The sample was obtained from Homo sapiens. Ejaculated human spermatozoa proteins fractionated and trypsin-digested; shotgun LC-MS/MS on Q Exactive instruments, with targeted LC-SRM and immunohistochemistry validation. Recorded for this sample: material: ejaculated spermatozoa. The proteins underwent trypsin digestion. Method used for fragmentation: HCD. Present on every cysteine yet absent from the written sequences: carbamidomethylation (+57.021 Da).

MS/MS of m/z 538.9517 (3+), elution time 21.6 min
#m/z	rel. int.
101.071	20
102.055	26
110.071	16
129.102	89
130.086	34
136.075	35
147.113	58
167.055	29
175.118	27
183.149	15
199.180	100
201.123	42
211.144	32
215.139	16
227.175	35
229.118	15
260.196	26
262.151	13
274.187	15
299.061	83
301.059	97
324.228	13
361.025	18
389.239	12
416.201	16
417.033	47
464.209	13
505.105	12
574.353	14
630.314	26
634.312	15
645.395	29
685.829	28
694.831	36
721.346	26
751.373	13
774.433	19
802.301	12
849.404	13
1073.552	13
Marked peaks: 101.07 = imm Q, 102.06 = imm E, 129.10 = y1-H2O, 130.09 = y1-NH3, 147.11 = y1, 199.18 = a2, 227.18 = b2, 260.20 = y2, 389.24 = y3, 574.35 = y5, 630.31 = y12 2+, 645.40 = y6, 685.83 = y13-H2O 2+, 694.83 = y13 2+, 751.37 = y14 2+, 774.43 = y7, 1073.55 = y10
Rank 1: ILEGEGNQEAGKELK
Assignment confidence: 99%
Modified residues: none | Calculated mass: 1613.8261 Da | Error: +4.5 ppm | Explained intensity: 48% | Order taken from the database: G4-E5, G6-Q8, G11-K12